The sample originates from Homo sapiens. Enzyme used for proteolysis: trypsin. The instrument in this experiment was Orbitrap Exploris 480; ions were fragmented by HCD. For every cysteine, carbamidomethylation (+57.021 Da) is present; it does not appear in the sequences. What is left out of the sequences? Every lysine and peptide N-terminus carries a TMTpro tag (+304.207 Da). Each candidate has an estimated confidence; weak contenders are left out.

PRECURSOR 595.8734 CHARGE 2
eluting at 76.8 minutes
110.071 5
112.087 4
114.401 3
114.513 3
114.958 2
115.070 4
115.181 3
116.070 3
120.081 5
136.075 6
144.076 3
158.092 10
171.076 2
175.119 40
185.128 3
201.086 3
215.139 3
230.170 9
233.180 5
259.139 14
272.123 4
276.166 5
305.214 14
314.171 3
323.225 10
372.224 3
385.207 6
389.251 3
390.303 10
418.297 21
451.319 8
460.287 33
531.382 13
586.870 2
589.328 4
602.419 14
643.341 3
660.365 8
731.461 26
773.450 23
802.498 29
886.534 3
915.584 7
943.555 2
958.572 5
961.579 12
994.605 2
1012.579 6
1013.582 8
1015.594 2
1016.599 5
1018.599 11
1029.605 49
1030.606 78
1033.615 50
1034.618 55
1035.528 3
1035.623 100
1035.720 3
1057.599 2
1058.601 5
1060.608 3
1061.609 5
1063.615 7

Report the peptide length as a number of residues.
The peptide is 8 residues long.

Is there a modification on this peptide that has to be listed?
No, none to report.

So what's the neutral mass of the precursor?
In daltons, 1189.732, from (m/z − 1.00728) × 2.

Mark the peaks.
175.119: y1, 276.166: y2, 389.251: y3, 460.287: y4, 589.328: y5, 660.365: y6, 773.450: y7, 418.297: b1, 531.382: b2, 602.419: b3, 731.461: b4, 802.498: b5, 915.584: b6, 158.092: y1-NH3, 259.139: y2-NH3, 372.224: y3-NH3, 643.341: y6-NH3, 390.303: a1, 586.870: precursor-H2O^2, 272.123: internal AEA, 314.171: internal IAE, 385.207: internal IAEA, 112.087: R-NH3 immonium, 305.214: tag ion

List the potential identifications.
IIAEALTR
How sure: almost certain, 99%
Other possibilities: nothing close